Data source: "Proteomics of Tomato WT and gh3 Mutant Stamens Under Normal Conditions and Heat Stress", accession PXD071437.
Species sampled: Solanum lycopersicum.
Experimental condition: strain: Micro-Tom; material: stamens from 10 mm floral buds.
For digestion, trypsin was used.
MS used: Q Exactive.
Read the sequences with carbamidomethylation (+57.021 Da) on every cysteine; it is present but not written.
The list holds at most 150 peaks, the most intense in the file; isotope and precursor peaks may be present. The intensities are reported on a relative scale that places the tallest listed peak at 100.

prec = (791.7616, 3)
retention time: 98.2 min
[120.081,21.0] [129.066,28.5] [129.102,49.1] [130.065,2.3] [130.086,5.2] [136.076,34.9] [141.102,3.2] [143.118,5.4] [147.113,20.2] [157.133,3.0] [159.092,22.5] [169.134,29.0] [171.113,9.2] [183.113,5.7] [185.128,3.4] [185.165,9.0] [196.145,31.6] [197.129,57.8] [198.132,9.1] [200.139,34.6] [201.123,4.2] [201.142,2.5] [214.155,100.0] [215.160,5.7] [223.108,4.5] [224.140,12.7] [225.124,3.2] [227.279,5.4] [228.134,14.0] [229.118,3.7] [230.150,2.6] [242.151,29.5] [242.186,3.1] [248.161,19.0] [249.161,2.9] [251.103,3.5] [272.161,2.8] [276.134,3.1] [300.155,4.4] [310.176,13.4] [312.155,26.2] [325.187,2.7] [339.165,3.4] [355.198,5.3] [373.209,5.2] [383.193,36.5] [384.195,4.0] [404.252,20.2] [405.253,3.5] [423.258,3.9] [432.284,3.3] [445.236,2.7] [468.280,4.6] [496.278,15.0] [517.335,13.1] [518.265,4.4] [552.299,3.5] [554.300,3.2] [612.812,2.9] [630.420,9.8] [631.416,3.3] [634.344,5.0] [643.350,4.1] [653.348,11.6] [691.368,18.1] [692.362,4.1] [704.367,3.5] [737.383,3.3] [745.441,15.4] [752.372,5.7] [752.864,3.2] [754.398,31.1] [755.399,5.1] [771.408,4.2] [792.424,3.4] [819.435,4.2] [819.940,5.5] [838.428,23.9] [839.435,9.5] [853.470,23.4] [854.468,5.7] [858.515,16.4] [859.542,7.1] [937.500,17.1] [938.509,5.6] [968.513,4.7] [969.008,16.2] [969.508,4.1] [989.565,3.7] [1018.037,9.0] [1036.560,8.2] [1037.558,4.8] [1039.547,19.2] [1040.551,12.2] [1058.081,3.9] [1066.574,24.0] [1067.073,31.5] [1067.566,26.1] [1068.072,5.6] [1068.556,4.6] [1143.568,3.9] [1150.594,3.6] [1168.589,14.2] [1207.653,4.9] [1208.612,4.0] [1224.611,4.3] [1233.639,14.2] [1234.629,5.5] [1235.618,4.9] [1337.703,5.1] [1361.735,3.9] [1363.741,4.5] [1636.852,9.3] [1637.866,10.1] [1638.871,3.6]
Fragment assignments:
imm(F) 120.081
y1-H2O 129.102
y1-NH3 130.086
y1 147.113
a2 214.155
a2 isotope 215.160
b2-H2O 224.140
b2-NH3 225.124
y2-H2O 230.150
b2 242.151
y2 248.161
internal DAI 300.155
internal PVD 312.155
internal PVDA 383.193
internal PVDA isotope 384.195
y4 404.252
y4 isotope 405.253
internal PVDAI 496.278
y5 517.335
y6 630.420
internal PVDAIF 643.350
y7 745.441
y8 858.515
y17++ 968.513
y9 989.565
y18++ 1018.037
y19++ 1066.574
y19++ isotope 1067.073
y19++ 2nd isotope 1067.566
y19++ 3rd isotope 1068.072
y11 1233.639
y12 1361.735
y14 1636.852
y14 isotope 1637.866
y14 2nd isotope 1638.871
Candidate: QIPVDAIFQKDEMIDIIGVTK
Confidence: 0.99
Close rivals: none
PTMs: none | Chemical formula: C107H177N25O33S | Calculated mass: 2372.2661 Da | Mass error: -1.3 ppm | Bonds covered: 14 of 20 | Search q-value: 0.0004 | Source protein: 60S ribosomal protein L3 (LOC101266871, A0A3Q7FA43) | Protein positions: 205-225 | Measured neutral mass: 2372.263 Da | Stretches of unproven order: Q1-I2, D5-I7, F8-Q9, D11-E12, G18-V19